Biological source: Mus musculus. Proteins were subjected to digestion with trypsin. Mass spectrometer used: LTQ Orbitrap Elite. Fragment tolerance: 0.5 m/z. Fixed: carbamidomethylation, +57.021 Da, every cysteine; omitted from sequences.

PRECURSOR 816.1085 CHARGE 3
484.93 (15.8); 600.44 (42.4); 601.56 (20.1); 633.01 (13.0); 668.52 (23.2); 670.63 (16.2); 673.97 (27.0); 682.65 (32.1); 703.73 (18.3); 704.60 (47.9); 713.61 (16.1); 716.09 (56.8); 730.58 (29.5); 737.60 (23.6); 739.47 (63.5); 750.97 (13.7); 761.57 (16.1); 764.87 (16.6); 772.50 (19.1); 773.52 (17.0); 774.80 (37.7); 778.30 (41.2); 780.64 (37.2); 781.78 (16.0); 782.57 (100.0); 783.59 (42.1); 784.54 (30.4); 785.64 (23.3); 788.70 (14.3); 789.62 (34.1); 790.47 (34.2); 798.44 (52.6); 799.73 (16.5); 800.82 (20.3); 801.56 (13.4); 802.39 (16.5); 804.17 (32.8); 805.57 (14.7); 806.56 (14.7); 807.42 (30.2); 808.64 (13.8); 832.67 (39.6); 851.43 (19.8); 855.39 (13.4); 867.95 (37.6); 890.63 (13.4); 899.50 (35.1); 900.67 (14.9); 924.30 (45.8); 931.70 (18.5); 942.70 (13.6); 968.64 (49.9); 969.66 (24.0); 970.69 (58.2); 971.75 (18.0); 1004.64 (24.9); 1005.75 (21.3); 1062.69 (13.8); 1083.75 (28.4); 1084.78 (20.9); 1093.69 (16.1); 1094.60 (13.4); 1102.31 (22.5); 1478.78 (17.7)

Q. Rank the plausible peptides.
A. {"DWHDLIAKGNNVLADAIPITAAK": "almost certain, 99%"}

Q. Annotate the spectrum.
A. y10+ (970.69), y21+++ (716.09), y16++ (798.44), b17++ (924.30), y6+ (600.44), b14++ (774.80), y9+ (899.50), b12++ (682.65), y8+ (784.54), y11+ (1083.75), y20++ (1004.64), y11+ isotope (1084.78), y6+ isotope (601.56), b7+ (851.43), y10+ isotope (971.75), y7+ (713.61), y9+ isotope (900.67), y18++ (890.63), b11++ (633.01)

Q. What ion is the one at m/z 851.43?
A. The signal at m/z 851.43 is annotated b7+: the first 7 residues (DWHDLIA), charge 1+.

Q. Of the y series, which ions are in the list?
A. y6, y7, y8, y9, y10, y11, y16, y18, y20 and y21.

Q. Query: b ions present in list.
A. b7, b11, b12, b14 and b17.